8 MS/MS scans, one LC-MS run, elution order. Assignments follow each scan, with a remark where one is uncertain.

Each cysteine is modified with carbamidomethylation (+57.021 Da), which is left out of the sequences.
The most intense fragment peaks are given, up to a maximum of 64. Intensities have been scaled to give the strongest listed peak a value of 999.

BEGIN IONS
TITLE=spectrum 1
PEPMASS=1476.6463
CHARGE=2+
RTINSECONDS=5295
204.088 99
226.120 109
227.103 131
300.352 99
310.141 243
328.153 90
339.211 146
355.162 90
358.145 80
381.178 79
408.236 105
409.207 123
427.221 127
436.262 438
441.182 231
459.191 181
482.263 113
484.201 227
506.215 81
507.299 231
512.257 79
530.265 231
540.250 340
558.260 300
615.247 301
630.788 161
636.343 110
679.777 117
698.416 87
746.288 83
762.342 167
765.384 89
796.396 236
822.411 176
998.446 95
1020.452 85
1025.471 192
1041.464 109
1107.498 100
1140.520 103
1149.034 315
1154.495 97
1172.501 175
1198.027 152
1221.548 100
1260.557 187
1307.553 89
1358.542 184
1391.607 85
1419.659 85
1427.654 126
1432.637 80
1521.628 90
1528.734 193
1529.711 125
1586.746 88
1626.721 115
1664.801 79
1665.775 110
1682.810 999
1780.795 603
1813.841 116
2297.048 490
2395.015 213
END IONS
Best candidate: MPETVPQEEMPGPPLNSES[Phospho]GEEAPTGR[Label:13C(6)]
Match probability: 65%
Lower-ranked matches: MPETVPQEEMPGPPLNS[Phospho]ESGEEAPTGR[Label:13C(6)] (30%)
Peaks accounted for (top candidate): 1682.81 [y17-H3PO4] | 1780.80 [y17] | 2297.05 [y22-H3PO4] | 436.26 [y4] | 540.25 [b5-H2O] | 1149.03 [y22-H3PO4 2+] | 615.25 [internal PQEEM] | 558.26 [b5] | 310.14 [internal PET-H2O] | 441.18 [b4-H2O] | 507.30 [y5] | 530.27 [a5] | 2395.02 [y22] | 1528.73 [y15-H3PO4] | 459.19 [b4] | 822.41 [y8] | 1172.50 [b10] | 1198.03 [y22 2+] | 339.21 [y3] | 227.10 [internal PE] | 427.22 [internal PETV] | 1427.65 [precursor-H3PO4 2+] | 1813.84 [y18-H3PO4] | 1626.72 [y15] | 636.34 [y6] | 226.12 [internal PQ] | 1041.46 [b9] | 1107.50 [y11-H3PO4] | 1221.55 [y12-H3PO4] | 1154.50 [b10-H2O] | 328.15 [internal PET] | 355.16 [internal PQE] | 765.38 [y7] | 358.15 [b3]

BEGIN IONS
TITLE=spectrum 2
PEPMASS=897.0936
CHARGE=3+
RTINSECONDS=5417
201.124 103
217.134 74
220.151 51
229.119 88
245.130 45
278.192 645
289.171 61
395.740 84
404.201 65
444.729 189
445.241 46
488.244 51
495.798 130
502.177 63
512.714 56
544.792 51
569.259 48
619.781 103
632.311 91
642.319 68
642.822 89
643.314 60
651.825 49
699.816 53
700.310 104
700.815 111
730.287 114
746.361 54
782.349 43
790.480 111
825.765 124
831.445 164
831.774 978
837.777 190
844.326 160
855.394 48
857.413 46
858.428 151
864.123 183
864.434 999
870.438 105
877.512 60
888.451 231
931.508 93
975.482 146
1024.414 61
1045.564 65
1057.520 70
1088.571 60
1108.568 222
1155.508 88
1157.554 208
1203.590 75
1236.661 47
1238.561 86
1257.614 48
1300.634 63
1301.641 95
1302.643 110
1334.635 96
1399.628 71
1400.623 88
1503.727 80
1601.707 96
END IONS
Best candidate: R[Label:13C(6)]GS[Phospho]DIDNPTLTVMDISPPSR[Label:13C(6)]S[Phospho]PR[Label:13C(6)]
Match probability: 95%
Lower-ranked matches: nothing close
Share of listed intensity explained: 59%
Backbone bonds with an ion: 11 of 22
Peaks accounted for: 864.43 [precursor-H3PO4 3+] | 278.19 [y2] | 888.45 [y7] | 1157.55 [b21-H3PO4 2+] | 444.73 [y7 2+] | 844.33 [b7] | 975.48 [y8] | 495.80 [y9-H3PO4 2+] | 730.29 [b6] | 790.48 [y7-H3PO4] | 870.44 [y7-H2O] | 201.12 [internal TV] | 619.78 [b11-H2O 2+] | 1334.64 [y11] | 1601.71 [b14] | 931.51 [y17-H3PO4 2+] | 632.31 [b6-H3PO4] | 1155.51 [b10] | 229.12 [internal DI] | 1238.56 [b11-H2O] | 395.74 [y7-H3PO4 2+] | 1503.73 [b14-H3PO4] | 1203.59 [y10] | 404.20 [b4-H3PO4] | 1045.56 [y19-H3PO4 2+] | 502.18 [b4] | 1024.41 [b9-H2O] | 289.17 [b3-H3PO4] | 1088.57 [y9] | 877.51 [y8-H3PO4] | 512.71 [b9-H2O 2+] | 746.36 [b7-H3PO4] | 220.15 [b2] | 488.24 [y8 2+] | 544.79 [y9 2+] | 569.26 [b10-H2O 2+] | 1236.66 [y11-H3PO4]

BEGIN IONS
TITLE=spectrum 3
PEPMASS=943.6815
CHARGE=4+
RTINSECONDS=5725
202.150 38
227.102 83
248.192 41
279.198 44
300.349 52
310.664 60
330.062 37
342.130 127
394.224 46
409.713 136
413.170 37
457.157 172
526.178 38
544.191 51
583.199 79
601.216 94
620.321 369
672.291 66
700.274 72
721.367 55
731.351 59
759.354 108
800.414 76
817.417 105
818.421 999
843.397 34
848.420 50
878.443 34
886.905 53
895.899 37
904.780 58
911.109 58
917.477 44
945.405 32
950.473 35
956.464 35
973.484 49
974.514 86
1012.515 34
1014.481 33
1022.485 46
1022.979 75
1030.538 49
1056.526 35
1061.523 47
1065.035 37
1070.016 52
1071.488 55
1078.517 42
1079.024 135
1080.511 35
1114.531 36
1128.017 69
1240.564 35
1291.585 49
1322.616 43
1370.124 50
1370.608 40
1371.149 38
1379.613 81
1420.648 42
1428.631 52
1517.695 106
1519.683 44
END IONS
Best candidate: S[Phospho]K[Label:2H(4)]PSS[Phospho]PVVSEK[Label:2H(4)]EFNLDDNIPEDDSGVPTPEDAGK[Label:2H(4)]
Match probability: 50%
Lower-ranked matches: SK[Label:2H(4)]PS[Phospho]S[Phospho]PVVSEK[Label:2H(4)]EFNLDDNIPEDDSGVPTPEDAGK[Label:2H(4)] (20%); S[Phospho]K[Label:2H(4)]PS[Phospho]SPVVSEK[Label:2H(4)]EFNLDDNIPEDDSGVPTPEDAGK[Label:2H(4)] (15%); another sequence or form (15%)
Peaks accounted for (top candidate): 818.42 [y8] | 620.32 [y6] | 457.16 [internal PEDD] | 409.71 [y8 2+] | 1079.02 [b19-H3PO4 2+] | 342.13 [internal PED] | 759.35 [y15 2+] | 1517.70 [y15] | 601.22 [internal PEDDSG] | 974.51 [y10] | 227.10 [internal PE] | 800.41 [y8-H2O] | 1022.98 [b18-H3PO4 2+ isotope] | 1128.02 [b19 2+] | 310.66 [y6 2+] | 721.37 [y7] | 1071.49 [b18 2+] | 1428.63 [b26-H3PO4 2+] | 544.19 [internal PEDDS] | 848.42 [b8-H3PO4] | 1370.12 [y25 2+] | 1291.59 [y13] | 1061.52 [y11] | 1022.49 [b18-H3PO4 2+] | 394.22 [y4] | 279.20 [y3] | 917.48 [y9] | 1420.65 [y14] | 202.15 [b2-H3PO4] | 413.17 [internal PEDA]

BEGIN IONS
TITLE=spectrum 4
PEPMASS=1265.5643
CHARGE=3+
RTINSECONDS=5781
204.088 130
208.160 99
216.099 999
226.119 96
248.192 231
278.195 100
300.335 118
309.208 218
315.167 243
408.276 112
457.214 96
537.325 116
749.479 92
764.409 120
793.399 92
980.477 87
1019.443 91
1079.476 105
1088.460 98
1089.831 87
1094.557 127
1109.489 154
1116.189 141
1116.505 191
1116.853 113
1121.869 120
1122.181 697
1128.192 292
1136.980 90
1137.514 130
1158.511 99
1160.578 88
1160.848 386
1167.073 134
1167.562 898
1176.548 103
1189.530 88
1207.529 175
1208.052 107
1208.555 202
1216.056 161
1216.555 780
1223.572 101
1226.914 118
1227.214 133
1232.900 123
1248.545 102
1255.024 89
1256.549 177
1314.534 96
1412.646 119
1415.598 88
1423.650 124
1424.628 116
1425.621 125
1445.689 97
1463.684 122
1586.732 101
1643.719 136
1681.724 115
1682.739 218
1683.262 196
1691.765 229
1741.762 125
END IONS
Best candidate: SQVPPFDSHEVAEVGFS[Phospho]SNDDEDK[Label:2H(4)]DDDVIEVTGK[Label:2H(4)]
Match probability: 45%
Lower-ranked matches: SQVPPFDSHEVAEVGFSS[Phospho]NDDEDK[Label:2H(4)]DDDVIEVTGK[Label:2H(4)] (45%)
Peaks accounted for (top candidate): 216.10 [b2] | 1160.85 [y31 3+] | 315.17 [b3] | 1691.77 [y31-H3PO4 2+] | 309.21 [y3] | 1643.72 [y29 2+] | 1094.56 [y10] | 1423.65 [b13] | 1232.90 [precursor-H3PO4 3+] | 1463.68 [y27-H3PO4 2+] | 537.33 [y5] | 408.28 [y4] | 1223.57 [b11] | 208.16 [y2] | 749.48 [y7] | 793.40 [y14 2+] | 1136.98 [y20 2+]

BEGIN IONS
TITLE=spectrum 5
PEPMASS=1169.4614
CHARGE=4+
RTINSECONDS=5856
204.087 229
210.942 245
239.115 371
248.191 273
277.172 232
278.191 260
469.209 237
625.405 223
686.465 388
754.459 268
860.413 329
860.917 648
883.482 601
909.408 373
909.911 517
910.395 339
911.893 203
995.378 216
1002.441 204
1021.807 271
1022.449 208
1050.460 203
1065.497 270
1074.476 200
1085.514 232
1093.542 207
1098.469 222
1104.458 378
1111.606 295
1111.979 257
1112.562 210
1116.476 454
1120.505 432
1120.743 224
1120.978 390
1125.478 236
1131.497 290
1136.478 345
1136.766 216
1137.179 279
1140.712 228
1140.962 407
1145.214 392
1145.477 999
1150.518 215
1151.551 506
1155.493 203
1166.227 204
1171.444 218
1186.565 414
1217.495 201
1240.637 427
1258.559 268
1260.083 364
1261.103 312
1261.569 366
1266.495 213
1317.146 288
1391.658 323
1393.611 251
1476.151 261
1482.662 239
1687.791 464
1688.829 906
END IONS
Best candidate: HTTQMS[Phospho]DEEEDDDGCDLFADS[Phospho]EK[Label:2H(4)]EEEDIEDIEENTR[Label:13C(6)]PK[Label:2H(4)]
Match probability: 65%
Lower-ranked matches: HTT[Phospho]QMSDEEEDDDGCDLFADS[Phospho]EK[Label:2H(4)]EEEDIEDIEENTR[Label:13C(6)]PK[Label:2H(4)] (20%); another sequence or form (15%)
Peaks accounted for (top candidate): 883.48 [y7] | 1240.64 [y10] | 1186.57 [y20-H3PO4 2+] | 239.12 [b2] | 1260.08 [y21-H3PO4 2+] | 1136.48 [y28 3+] | 1111.61 [y9] | 248.19 [y2] | 754.46 [y6] | 1482.66 [y25-H3PO4 2+] | 625.41 [y5] | 1093.54 [y18-H3PO4 2+] | 1002.44 [y24 3+]

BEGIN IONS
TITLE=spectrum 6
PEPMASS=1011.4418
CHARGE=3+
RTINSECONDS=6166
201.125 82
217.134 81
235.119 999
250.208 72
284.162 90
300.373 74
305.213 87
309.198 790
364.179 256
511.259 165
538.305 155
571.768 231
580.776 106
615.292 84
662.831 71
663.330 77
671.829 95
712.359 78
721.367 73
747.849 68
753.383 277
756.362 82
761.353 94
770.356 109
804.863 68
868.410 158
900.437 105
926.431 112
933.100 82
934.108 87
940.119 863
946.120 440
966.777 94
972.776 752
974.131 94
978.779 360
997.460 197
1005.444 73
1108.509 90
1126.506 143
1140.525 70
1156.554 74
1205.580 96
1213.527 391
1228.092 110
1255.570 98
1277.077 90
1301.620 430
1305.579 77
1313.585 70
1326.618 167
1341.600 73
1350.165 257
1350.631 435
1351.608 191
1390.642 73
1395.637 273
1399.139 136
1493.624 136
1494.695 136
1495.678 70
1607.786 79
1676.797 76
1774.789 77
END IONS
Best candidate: HPFSGEER[Label:13C(6)]VDS[Phospho]LVS[Phospho]LSEEDLESDQR[Label:13C(6)]
Match probability: 80%
Lower-ranked matches: HPFS[Phospho]GEER[Label:13C(6)]VDSLVS[Phospho]LSEEDLESDQR[Label:13C(6)] (20%)
Peaks accounted for (top candidate): 235.12 [b2] | 309.20 [y2] | 1350.63 [y23-H3PO4 2+] | 1213.53 [y10] | 978.78 [precursor-H3PO4 3+] | 753.38 [y6] | 1395.64 [y12-H3PO4] | 364.18 [b3-H2O] | 571.77 [b10-H2O 2+] | 997.46 [y8] | 1326.62 [y11] | 511.26 [y4] | 868.41 [y7] | 1126.51 [y9] | 1399.14 [y24-H3PO4 2+] | 1493.62 [y12] | 1494.70 [y13-H3PO4] | 770.36 [b13 2+] | 580.78 [b10 2+] | 671.83 [b12-H3PO4 2+] | 761.35 [b13-H2O 2+] | 1277.08 [y22-H3PO4 2+] | 615.29 [b11-H3PO4 2+] | 201.13 [internal LS] | 1607.79 [y14-H3PO4] | 1774.79 [y15-H3PO4] | 721.37 [b13-H3PO4 2+] | 1005.44 [precursor-H2O 3+] | 1313.59 [b23-H3PO4 2+] | 1140.53 [y19-H3PO4 2+] | 804.86 [b14-H3PO4 2+] | 747.85 [y13-H3PO4 2+]

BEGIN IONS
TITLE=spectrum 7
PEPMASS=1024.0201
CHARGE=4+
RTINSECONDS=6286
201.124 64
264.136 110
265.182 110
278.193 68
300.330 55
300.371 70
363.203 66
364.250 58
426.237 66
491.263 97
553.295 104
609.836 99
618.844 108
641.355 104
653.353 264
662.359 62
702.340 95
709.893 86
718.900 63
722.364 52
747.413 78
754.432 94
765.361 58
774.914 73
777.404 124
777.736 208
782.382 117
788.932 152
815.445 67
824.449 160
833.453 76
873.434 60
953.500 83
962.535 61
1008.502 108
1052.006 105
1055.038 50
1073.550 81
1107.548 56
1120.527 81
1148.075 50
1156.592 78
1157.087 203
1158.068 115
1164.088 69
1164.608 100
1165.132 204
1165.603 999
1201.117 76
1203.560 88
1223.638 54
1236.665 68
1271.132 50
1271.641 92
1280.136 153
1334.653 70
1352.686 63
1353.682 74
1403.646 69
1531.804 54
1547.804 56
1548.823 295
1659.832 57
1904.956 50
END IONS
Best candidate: S[Phospho]PPVQPHTPVTISLGTAPSLQNNQPVEFNHAINYVNK[Label:2H(4)]
Match probability: 85%
Lower-ranked matches: SPPVQPHT[Phospho]PVTISLGTAPSLQNNQPVEFNHAINYVNK[Label:2H(4)] (10%)
Share of listed intensity explained: 67%
Backbone bonds with an ion: 15 of 36
Peaks accounted for (top candidate): 1165.60 [y20 2+] | 1548.82 [y13] | 777.74 [y20 3+ isotope] | 1157.09 [y20-NH3 2+] | 1280.14 [y23 2+] | 777.40 [y20 3+] | 265.18 [y2] | 264.14 [b3-H3PO4] | 1008.50 [y17-NH3 2+] | 618.84 [b12-H3PO4 2+] | 641.36 [y5] | 491.26 [b5-H3PO4] | 702.34 [b13-H2O 2+] | 754.43 [y6] | 1271.64 [y23-NH3 2+] | 1203.56 [b11-H2O] | 1120.53 [b10] | 1073.55 [y18 2+] | 747.41 [b15-H3PO4 2+] | 1156.59 [y20-H2O 2+] | 833.45 [b17-H3PO4 2+] | 1201.12 [y21 2+] | 1353.68 [y11 isotope] | 774.91 [y13 2+] | 1334.65 [b12] | 1403.65 [b13-H2O] | 1236.67 [b12-H3PO4] | 363.20 [b4-H3PO4] | 426.24 [internal PSLQ] | 201.12 [internal VT] | 718.90 [b14-H3PO4 2+] | 1352.69 [y11] | 662.36 [b13-H3PO4 2+] | 962.54 [y8] | 873.43 [b17-H2O 2+] | 364.25 [y3] | 1659.83 [y14-NH3] | 1223.64 [y10] | 1531.80 [y13-NH3] | 1271.13 [y23-H2O 2+] | 1904.96 [y16]

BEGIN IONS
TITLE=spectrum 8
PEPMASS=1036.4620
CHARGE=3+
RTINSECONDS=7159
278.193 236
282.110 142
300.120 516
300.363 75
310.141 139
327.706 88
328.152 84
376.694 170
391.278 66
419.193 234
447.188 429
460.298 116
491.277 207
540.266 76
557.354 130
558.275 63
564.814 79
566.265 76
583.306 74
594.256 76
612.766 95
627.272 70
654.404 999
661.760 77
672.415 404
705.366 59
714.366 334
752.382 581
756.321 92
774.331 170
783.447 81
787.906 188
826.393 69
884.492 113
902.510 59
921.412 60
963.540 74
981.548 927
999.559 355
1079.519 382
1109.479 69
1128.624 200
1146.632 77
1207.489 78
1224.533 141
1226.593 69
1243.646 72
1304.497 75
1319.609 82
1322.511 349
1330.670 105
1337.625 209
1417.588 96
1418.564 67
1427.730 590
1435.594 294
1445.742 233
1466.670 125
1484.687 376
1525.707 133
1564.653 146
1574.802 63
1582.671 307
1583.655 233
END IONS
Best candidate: K[Label:2H(4)]TSFDQDS[Phospho]DVDIFPSDFPTEPPS[Phospho]LPR[Label:13C(6)]
Match probability: 98%
Lower-ranked matches: nothing close
Share of listed intensity explained: 79%
Backbone bonds with an ion: 12 of 25
Peaks accounted for: 654.40 [y6-H3PO4] | 981.55 [y9-H3PO4] | 1427.73 [y13-H3PO4] | 752.38 [y6] | 300.12 [internal PSD] | 447.19 [internal FPSD] | 1079.52 [y9] | 1484.69 [b13-H3PO4] | 1322.51 [b11] | 714.37 [y13-H3PO4 2+] | 1582.67 [b13] | 1435.59 [b12] | 278.19 [y2] | 1337.63 [b12-H3PO4] | 491.28 [y9-H3PO4 2+] | 1128.62 [y10-H3PO4] | 787.91 [y14-H3PO4 2+] | 376.69 [y6 2+] | 1564.65 [b13-H2O] | 282.11 [internal PSD-H2O] | 1224.53 [b11-H3PO4] | 310.14 [internal PTE-H2O] | 1525.71 [y13] | 557.35 [y5-H3PO4] | 460.30 [y4-H3PO4] | 884.49 [y8-H3PO4] | 1330.67 [y12-H3PO4] | 1417.59 [b12-H2O] | 612.77 [b11-H3PO4 2+] | 327.71 [y6-H3PO4 2+] | 328.15 [internal PTE] | 783.45 [y7-H3PO4] | 564.81 [y10-H3PO4 2+] | 1207.49 [b10] | 661.76 [b11 2+] | 540.27 [y9 2+] | 1304.50 [b11-H2O] | 583.31 [b5] | 1243.65 [y11-H3PO4] | 1226.59 [y10] | 826.39 [b7] | 1418.56 [b12-NH3] | 391.28 [y3] | 558.28 [y4] | 1574.80 [y14-H3PO4]

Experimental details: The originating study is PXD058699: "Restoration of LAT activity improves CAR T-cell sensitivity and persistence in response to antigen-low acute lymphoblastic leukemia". The analysed material came from Homo sapiens. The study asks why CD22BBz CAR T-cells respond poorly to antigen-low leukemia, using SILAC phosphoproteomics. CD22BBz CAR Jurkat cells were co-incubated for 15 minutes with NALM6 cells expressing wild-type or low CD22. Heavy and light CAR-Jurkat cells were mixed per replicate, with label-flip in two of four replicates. Digestion of the proteins employed trypsin. Instrument used: Q Exactive HF-X. Fragmentation used: HCD.